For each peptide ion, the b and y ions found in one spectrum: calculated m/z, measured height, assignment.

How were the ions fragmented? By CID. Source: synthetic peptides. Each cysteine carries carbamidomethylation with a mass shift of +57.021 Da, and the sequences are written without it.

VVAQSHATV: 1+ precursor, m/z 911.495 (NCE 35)
427.230[70] [y4]
514.262[80] [y5]
622.331[240] [b6]
642.321[90] [y6]
693.368[939] [b7]
713.358[240] [y7]
794.416[999] [b8]
812.426[110] [y8]

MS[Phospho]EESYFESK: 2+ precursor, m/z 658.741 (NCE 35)
234.145[480] [y2]
299.046[230] [b2]
337.163[100] [y5++]
363.187[370] [y3]
380.679[130] [y6++]
428.089[809] [b3]
445.201[120] [y7++]
509.722[310] [y8++]
510.256[849] [y4]
557.131[390] [b4]
593.221[120] [y9++]
644.163[999] [b5]
673.319[609] [y5]
760.351[909] [y6]
807.227[210] [b6]
889.394[490] [y7]
954.295[90] [b7]
1018.436[440] [y8]
1083.338[140] [b8]
1170.370[110] [b9]
1185.435[180] [y9]

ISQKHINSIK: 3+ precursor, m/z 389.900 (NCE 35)
147.113[20] [y1]
201.123[30] [b2]
229.142[20] [b4++]
260.197[10] [y2]
297.672[10] [b5++]
347.229[50] [y3]
354.214[30] [b6++]
356.211[20] [y6++]
411.235[20] [b7++]
420.259[30] [y7++]
454.751[30] [b8++]
457.277[20] [b4]
461.272[10] [y4]
484.288[60] [y8++]
511.293[70] [b9++]
527.804[999] [y9++]

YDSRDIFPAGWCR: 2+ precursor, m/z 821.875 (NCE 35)
637.258[30] [b5]
682.830[999] [y11++]
746.340[40] [y6]
893.409[20] [y7]
897.410[20] [b7]
1006.493[40] [y8]
1121.520[20] [y9]
1122.521[10] [b10]

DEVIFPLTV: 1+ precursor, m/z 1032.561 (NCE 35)
344.145[50] [b3]
429.271[999] [y4]
457.229[80] [b4]
576.339[639] [y5]
604.298[290] [b5]
689.423[150] [y6]
701.350[60] [b6]
788.492[40] [y7]
814.435[320] [b7]
915.482[979] [b8]

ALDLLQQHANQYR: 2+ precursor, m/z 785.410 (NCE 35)
300.155[150] [b3]
338.182[100] [y2]
413.239[210] [b4]
458.723[10] [y7++]
466.241[110] [y3]
522.752[60] [y8++]
526.324[170] [b5]
579.294[170] [y9++]
580.284[450] [y4]
635.836[999] [y10++]
651.321[589] [y5]
654.382[90] [b6]
693.350[390] [y11++]
698.354[10] [b12++]
749.892[40] [y12++]
788.380[60] [y6]
916.438[669] [y7]
919.500[260] [b8]
990.537[270] [b9]
1044.497[679] [y8]
1104.580[110] [b10]
1157.581[210] [y9]
1232.638[150] [b11]
1270.665[20] [y10]
1385.692[20] [y11]
1395.702[140] [b12]

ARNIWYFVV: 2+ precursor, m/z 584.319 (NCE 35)
217.155[30] [y2]
364.223[30] [y3]
455.272[20] [b4]
476.245[80] [b7++]
525.780[999] [b8++]
527.286[60] [y4]
641.352[60] [b5]
713.366[10] [y5]
804.415[60] [b6]
951.484[90] [b7]
1050.552[30] [b8]

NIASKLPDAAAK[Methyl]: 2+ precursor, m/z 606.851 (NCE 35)
228.134[240] [b2]
232.166[10] [y2]
299.171[180] [b3]
303.203[10] [y3]
362.721[10] [b7++]
374.240[440] [y4]
386.203[130] [b4]
414.253[100] [y8++]
420.235[20] [b8++]
455.753[20] [b9++]
457.769[310] [y9++]
489.267[20] [y5]
491.272[30] [b10++]
493.287[829] [y10++]
514.298[140] [b5]
526.790[40] [b11++]
549.830[310] [y11++]
586.320[999] [y6]
627.382[320] [b6]
699.404[849] [y7]
724.435[130] [b7]
827.499[350] [y8]
839.462[230] [b8]
910.499[20] [b9]
914.531[539] [y9]
985.568[559] [y10]
1052.573[50] [b11]

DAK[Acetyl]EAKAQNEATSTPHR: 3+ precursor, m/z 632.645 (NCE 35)
187.071[20] [b2]
255.643[20] [y4++]
299.159[30] [y5++]
312.178[30] [y2]
349.683[70] [y6++]
357.177[519] [b3]
385.201[180] [y7++]
409.231[589] [y3]
442.727[70] [b8++]
449.723[60] [y8++]
486.219[190] [b4]
499.749[140] [b9++]
506.744[80] [y9++]
510.278[340] [y4]
557.257[190] [b5]
564.270[490] [b10++]
570.773[569] [y10++]
597.310[659] [y5]
599.789[350] [b11++]
606.292[100] [y11++]
650.312[210] [b12++]
670.339[150] [y12++]
685.352[110] [b6]
693.828[20] [b13++]
698.358[919] [y6]
705.858[390] [y13++]
744.352[40] [b14++]
756.389[430] [b7]
769.395[579] [y7]
770.379[999] [y14++]
855.432[250] [y15++]
861.408[180] [b16++]
884.447[200] [b8]
898.438[80] [y8]
998.490[50] [b9]
1012.481[90] [y9]
1127.533[60] [b10]
1198.570[50] [b11]
1299.618[10] [b12]

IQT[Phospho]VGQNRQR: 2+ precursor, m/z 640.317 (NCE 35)
242.150[30] [b2]
303.178[40] [y2]
351.194[30] [y5++]
379.704[300] [y6++]
423.164[30] [b3]
429.239[999] [y7++]
459.279[30] [y3]
519.746[70] [y8++]
522.232[20] [b4]
553.261[40] [b9++]
573.322[70] [y4]
579.254[20] [b5]
583.775[220] [y9++]
701.380[30] [y5]
758.402[260] [y6]
857.470[60] [y7]
977.456[20] [b8]
1038.484[40] [y8]
1105.515[30] [b9]

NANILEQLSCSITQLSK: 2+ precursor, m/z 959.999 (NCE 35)
300.130[59] [b3]
347.229[206] [y3]
413.214[147] [b4]
475.287[147] [y4]
526.298[59] [b5]
576.335[646] [y5]
655.341[176] [b6]
689.419[118] [y6]
776.451[617] [y7]
783.400[147] [b7]
810.437[88] [y14++]
867.459[88] [y15++]
896.484[500] [b8]
936.482[588] [y8]
983.516[176] [b9]
1023.514[999] [y9]
1136.598[382] [y10]
1143.546[176] [b10]
1230.578[118] [b11]
1264.657[323] [y11]
1343.662[176] [b12]
1393.699[353] [y12]
1444.710[118] [b13]
1506.783[264] [y13]
1572.769[235] [b14]
1619.867[88] [y14]
1685.853[353] [b15]
1772.885[147] [b16]

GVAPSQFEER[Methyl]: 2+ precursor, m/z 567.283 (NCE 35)
228.134[50] [b3]
318.177[20] [y2]
447.220[20] [y3]
453.719[999] [y7++]
489.238[589] [y8++]
540.278[20] [b6]
594.288[30] [y4]
809.379[20] [y6]
816.389[10] [b8]
906.432[230] [y7]
977.469[30] [y8]